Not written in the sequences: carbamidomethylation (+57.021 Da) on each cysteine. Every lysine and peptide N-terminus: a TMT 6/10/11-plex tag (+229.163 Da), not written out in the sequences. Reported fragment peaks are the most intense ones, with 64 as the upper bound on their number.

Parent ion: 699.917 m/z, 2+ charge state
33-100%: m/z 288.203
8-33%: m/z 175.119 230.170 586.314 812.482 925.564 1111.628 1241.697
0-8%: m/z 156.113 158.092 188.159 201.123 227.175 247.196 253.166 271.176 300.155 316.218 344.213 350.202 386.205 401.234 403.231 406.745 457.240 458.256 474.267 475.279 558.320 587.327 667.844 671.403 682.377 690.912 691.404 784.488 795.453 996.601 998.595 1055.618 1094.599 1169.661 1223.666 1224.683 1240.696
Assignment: NGGQILIADLR
Confidence: 99%
Share of listed intensity explained: 85%
Identified fragments: 288.203 -> y2, 1111.628 -> b9, 812.482 -> b6, 586.314 -> b4, 175.119 -> y1, 230.170 -> whole tag, 925.564 -> b7, 344.213 -> b1, 691.404 -> prec-NH3(2+), 271.176 -> y2-NH3, 1055.618 -> y10, 558.320 -> a4, 458.256 -> b3, 996.601 -> b8, 401.234 -> b2, 316.218 -> a1, 1094.599 -> b9-NH3, 158.092 -> y1-NH3, 690.912 -> prec-H2O(2+), 300.155 -> int IAD, 403.231 -> y3, 386.205 -> y3-NH3, 795.453 -> b6-NH3, 474.267 -> y4, 998.595 -> y9, 457.240 -> y4-NH3, 784.488 -> a6, 682.377 -> b5-NH3, 227.175 -> int IL

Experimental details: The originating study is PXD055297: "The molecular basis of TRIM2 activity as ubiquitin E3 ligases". Organisms in this study: Homo sapiens and Mus musculus. Recorded for this sample: method: TMT isobaric labelling, high pH reversed-phase fractionation, nanoLC-MS/MS DDA; fraction: fraction 11. Cleavage enzyme: trypsin. Dissociation method: HCD.